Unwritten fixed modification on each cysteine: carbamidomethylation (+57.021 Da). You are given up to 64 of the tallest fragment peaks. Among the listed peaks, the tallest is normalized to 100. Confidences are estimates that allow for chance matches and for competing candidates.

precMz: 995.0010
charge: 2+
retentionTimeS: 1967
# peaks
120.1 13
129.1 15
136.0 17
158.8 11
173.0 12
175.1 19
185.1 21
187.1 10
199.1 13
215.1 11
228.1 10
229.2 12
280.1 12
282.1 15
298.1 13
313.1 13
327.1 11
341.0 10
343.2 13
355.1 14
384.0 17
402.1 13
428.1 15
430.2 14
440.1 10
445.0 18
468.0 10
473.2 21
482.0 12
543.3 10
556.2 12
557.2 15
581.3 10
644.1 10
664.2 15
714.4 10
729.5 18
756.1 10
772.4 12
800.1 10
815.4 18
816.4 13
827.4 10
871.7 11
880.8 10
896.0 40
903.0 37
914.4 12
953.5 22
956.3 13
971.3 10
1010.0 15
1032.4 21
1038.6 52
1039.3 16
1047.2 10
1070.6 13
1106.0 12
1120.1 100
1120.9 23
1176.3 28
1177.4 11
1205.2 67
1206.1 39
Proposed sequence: LGVNLTDMITDEDVALNR
Conf.: 90%
PTMs: none
Chemical formula: C83H141N23O31S
Calculated monoisotopic mass: 1987.9885 Da
Mass error: -0.5 ppm
Explained intensity: 11%
Backbone bonds with an ion: 5 of 17
Neutral mass: 1987.987 Da
Matched peaks: 175.1 y1, 384.0 b4, 402.1 y3, 473.2 y4, 581.3 b6-NH3, 827.4 b8-NH3, 914.4 y8-NH3, 1032.4 y9

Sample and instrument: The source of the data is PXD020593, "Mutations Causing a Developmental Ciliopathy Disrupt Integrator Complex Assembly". Species in the dataset: Drosophila melanogaster and Homo sapiens. Sample conditions: strain: S2. Peptides were generated by digestion with trypsin. For these measurements the instrument was Orbitrap Fusion. Expect fragment mass errors of up to 0.5 m/z.